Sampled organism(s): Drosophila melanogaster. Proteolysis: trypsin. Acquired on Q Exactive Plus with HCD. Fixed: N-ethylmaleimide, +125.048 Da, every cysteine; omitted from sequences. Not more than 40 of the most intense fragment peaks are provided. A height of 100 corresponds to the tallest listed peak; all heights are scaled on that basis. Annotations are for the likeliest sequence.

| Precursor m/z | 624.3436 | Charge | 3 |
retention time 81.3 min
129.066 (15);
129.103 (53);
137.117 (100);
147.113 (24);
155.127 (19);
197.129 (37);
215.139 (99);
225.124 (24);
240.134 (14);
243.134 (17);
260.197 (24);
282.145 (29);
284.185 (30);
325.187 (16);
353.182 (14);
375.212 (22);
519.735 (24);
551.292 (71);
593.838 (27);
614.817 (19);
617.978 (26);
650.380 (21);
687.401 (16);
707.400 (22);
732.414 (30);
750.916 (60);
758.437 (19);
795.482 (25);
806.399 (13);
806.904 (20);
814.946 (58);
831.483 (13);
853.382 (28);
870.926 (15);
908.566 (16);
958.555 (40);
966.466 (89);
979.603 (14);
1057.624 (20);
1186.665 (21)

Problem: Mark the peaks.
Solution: 129.066 internal GA | 137.117 y(1)-H2O | 155.127 y(1) | 215.139 a(2) | 225.124 b(2)-H2O | 243.134 b(2) | 282.145 b(3)-H2O | 353.182 b(4)-H2O | 551.292 y(5) | 593.838 y(11)++ | 650.380 y(12)++ | 687.401 y(6) | 707.400 y(13)++ | 750.916 y(14)++ | 758.437 y(7) | 814.946 y(16)++ | 958.555 y(9) | 1057.624 y(10) | 1186.665 y(11)

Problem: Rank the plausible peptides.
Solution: EIGASNIEVSLAK[+8.0142]PPSDK[+8.0142]
Confidence: very high

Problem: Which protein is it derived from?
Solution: Syncrip, isoform J (Syp, A0A0B4KHT5), residues 439 to 456 (shared; other genes: 2).